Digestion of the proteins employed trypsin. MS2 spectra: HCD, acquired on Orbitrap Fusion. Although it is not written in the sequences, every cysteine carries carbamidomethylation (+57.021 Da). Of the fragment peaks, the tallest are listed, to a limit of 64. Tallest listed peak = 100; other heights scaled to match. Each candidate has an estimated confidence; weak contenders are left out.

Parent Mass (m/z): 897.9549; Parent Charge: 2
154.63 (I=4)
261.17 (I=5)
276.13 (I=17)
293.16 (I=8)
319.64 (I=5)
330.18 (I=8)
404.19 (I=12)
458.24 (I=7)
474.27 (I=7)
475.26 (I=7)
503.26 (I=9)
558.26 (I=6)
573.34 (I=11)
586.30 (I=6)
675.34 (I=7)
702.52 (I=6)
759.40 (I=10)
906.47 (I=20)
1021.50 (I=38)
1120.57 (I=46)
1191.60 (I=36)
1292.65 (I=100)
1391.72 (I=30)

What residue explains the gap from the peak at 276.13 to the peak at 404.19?
gap=128.06; residue=glutamine (Q); residue mass=128.06

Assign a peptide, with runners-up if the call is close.
AGFQVTAVDFADVALDR (0.99)

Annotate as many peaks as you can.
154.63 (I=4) [?]
261.17 (I=5) [?]
276.13 (I=17) [b3]
293.16 (I=8) [?]
319.64 (I=5) [?]
330.18 (I=8) [?]
404.19 (I=12) [b4]
458.24 (I=7) [?]
474.27 (I=7) [y4]
475.26 (I=7) [a5]
503.26 (I=9) [b5]
558.26 (I=6) [?]
573.34 (I=11) [y5]
586.30 (I=6) [b6-H2O]
675.34 (I=7) [b7]
702.52 (I=6) [?]
759.40 (I=10) [y7]
906.47 (I=20) [y8]
1021.50 (I=38) [y9]
1120.57 (I=46) [y10]
1191.60 (I=36) [y11]
1292.65 (I=100) [y12]
1391.72 (I=30) [y13]

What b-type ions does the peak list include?
b3, b4, b5 and b7.

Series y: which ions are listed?
y4, y5, y7, y8, y9, y10, y11, y12 and y13.

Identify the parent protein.
Putative S-adenosyl-L-methionine-dependent methyltransferase TehB (tehB, A0A0D8FTD9), residues 55 to 71.